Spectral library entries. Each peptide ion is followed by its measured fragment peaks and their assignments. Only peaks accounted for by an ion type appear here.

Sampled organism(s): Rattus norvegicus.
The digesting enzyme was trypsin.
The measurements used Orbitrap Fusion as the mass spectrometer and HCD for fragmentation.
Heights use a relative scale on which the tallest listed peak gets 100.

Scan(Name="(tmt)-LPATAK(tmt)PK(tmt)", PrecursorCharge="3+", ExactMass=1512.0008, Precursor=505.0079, x=[230.1702,585.8855,473.3293,343.2548,315.2596,376.2767,698.4409,451.3165,537.3586,501.8405,520.8479,270.1449], relInt=[100,36,29,22,22,21,10,5,3,3,3,3], annotation=["whole tag","y7²⁺","y2","b1","a1","y1","int PATAK(tmt)","y4²⁺","y6²⁺","y5²⁺","b6²⁺","int PAT"])
Posterior probability: 99%